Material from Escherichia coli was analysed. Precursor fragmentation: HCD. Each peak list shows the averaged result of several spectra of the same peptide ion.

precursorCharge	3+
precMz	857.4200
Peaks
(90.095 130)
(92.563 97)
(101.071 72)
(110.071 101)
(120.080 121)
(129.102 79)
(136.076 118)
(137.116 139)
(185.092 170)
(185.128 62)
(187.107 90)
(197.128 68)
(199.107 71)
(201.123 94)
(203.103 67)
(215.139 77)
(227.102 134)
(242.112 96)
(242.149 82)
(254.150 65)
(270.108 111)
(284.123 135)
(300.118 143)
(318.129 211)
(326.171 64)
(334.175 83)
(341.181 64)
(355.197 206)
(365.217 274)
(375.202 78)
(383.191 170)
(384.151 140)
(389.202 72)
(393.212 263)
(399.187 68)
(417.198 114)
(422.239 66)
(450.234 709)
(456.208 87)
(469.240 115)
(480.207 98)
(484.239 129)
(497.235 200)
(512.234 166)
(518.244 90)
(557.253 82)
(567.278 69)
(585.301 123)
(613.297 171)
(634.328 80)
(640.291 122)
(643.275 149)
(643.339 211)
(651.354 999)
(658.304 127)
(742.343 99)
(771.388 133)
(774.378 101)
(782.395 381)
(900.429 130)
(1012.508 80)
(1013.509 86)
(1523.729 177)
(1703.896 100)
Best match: TTDVTGTIELPEGVEM(+15.99)VMPGDNIK(+8.01)
Probability: 0.85
PTMs: oxidation on M16 and a heavy SILAC label on K24; Monoisotopic mass: 2569.2383 Da; Cleavages seen: 6 of 23; Order not fixed by the main ion series: G6-V17, P19-K24
Ions assigned: 137.116 -> y1-H2O | 185.092 -> b2-H2O | 203.103 -> b2 | 270.108 -> internal PGD | 284.123 -> internal PEG | 300.118 -> b3-H2O | 318.129 -> b3 | 383.191 -> y7-NH3 2+ | 384.151 -> internal PGDN | 389.202 -> a4 | 399.187 -> b4-H2O | 417.198 -> b4 | 497.235 -> internal PGDNI | 512.234 -> internal PEGVE | 518.244 -> b5 | 557.253 -> b6-H2O | 634.328 -> y6-NH3 | 651.354 -> y6 | 658.304 -> b7-H2O | 771.388 -> b8-H2O | 782.395 -> y7 | 900.429 -> b9-H2O | 1013.509 -> b10-H2O